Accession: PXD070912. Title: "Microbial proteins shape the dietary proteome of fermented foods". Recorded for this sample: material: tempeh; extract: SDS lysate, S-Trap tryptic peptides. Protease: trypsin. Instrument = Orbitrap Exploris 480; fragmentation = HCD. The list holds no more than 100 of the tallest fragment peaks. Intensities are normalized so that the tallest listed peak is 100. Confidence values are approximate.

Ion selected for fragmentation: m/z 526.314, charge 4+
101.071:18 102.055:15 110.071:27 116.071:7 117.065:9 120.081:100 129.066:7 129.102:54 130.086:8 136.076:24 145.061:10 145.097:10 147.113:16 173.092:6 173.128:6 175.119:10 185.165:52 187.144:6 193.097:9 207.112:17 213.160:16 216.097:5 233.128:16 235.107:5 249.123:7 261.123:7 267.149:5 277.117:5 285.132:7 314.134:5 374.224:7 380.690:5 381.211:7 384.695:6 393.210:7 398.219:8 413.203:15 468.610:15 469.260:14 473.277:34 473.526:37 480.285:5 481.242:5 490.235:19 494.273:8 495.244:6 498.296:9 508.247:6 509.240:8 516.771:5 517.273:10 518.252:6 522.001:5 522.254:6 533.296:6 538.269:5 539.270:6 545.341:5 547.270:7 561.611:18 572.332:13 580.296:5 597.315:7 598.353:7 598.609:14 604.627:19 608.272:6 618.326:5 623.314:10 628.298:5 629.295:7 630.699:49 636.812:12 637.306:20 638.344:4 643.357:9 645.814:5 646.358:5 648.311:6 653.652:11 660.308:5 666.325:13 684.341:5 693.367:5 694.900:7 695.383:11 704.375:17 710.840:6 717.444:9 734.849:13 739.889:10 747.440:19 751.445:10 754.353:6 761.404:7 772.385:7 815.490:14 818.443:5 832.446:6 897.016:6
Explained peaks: 129.102 is y1-H2O; 185.165 is a2; 630.699 is y16+++; 473.277 is b4; 136.076 is immonium Y; 747.440 is y6; 101.071 is immonium Q; 147.113 is y1; 213.160 is b2; 815.490 is y14++; 751.445 is y13++; 130.086 is y1-NH3; 598.353 is y15+++; 694.900 is y12++; 374.224 is y6++; 897.016 is y15++
Best hit: LVPYKIVNKDGKPYIQVK
Chance of being right: 0.90
PTMs: none
Theoretical neutral mass: 2101.2299 Da
Cleavages seen: 7 of 17
Measured neutral mass: 2101.227 Da